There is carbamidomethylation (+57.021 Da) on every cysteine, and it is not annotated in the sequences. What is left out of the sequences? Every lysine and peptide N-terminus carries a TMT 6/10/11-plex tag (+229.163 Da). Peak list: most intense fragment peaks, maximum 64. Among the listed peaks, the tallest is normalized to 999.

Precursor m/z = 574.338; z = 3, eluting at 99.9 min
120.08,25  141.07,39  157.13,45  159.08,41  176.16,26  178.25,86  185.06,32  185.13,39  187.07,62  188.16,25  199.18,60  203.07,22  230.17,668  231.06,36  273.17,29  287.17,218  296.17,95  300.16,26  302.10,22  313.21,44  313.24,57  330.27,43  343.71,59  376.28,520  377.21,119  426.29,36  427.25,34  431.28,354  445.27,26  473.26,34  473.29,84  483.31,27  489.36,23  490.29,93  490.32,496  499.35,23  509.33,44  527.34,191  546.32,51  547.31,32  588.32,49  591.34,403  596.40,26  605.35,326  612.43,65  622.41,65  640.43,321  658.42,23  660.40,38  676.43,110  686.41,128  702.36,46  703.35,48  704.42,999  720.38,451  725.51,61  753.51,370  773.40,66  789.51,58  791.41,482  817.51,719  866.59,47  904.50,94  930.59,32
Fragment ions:
376.28: y1 +K
490.32: y2 +N
605.35: y3 +D
720.38: y4 +D
791.41: y5 +A
904.50: y6 +I
377.21: b1 +M(ox)
490.29: b2 +L
591.34: b3 +T
704.42: b4 +L
817.51: b5 +L
930.59: b6 +I
473.29: y2-17
588.32: y3-17
702.36: y4-18
703.35: y4-17
773.40: y5-18
426.29: b2-64
527.34: b3-64
640.43: b4-64
686.41: b4-18
753.51: b5-64
866.59: b6-64
676.43: a4
789.51: a5
157.13: IA-28 internal
159.08: AD-28 internal
185.13: IA internal
187.07: AD internal
203.07: DD-28 internal
231.06: DD internal
300.16: IAD internal
302.10: ADD internal
230.17: cleaved tag
Proposed sequence: M(ox)LTLLIADDNK (0.99)
Molecular formula: C70[13C]8H135N15[15N]2O23S
Calculated monoisotopic mass: 1719.9847 Da
Cleavages seen: 10 of 10
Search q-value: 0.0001
Protein match: Stage 0 sporulation protein A homolog (Dhaf_2286, B8FSV6)
Species: Desulfitobacterium hafniense
Observed mass: 1719.992 Da
Order not fixed by the main ion series: none

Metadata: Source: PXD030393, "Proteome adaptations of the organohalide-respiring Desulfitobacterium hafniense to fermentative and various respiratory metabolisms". Origin (species): Desulfitobacterium hafniense DCB-2. Sample details: strain: DCB-2; material: cells; extract: OFF-Gel peptide fraction; fraction: 01. Proteins were cut into peptides with trypsin. MS2 spectra: HCD, acquired on Orbitrap Fusion Lumos.